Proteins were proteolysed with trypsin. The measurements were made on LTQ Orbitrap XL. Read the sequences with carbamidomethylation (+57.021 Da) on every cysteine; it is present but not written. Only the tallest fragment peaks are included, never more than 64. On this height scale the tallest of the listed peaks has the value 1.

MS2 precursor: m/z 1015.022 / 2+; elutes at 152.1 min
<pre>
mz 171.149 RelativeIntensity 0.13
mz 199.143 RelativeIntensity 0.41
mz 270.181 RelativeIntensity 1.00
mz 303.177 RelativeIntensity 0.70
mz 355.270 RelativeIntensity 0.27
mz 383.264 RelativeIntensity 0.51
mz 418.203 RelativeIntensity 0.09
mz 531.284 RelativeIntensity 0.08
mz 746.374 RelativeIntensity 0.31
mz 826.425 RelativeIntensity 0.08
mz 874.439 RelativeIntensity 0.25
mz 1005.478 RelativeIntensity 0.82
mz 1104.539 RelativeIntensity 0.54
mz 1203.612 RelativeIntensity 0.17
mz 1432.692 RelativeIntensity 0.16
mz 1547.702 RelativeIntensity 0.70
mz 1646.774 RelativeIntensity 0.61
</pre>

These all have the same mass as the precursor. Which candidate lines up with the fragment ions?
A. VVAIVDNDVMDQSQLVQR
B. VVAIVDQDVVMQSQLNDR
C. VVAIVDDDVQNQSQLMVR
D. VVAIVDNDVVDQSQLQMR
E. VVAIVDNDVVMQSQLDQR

E, i.e. VVAIVDNDVVMQSQLDQR.

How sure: very high
Fragment ions: y2 = 303.177; y3 = 418.203; y4 = 531.284; y6 = 746.374; y7 = 874.439; y8 = 1005.478; y9 = 1104.539; y10 = 1203.612; y12 = 1432.692; y13 = 1547.702; y14 = 1646.774; b2 = 199.143; b3 = 270.181; b4 = 383.264; b8 = 826.425; a2 = 171.149; a4 = 355.270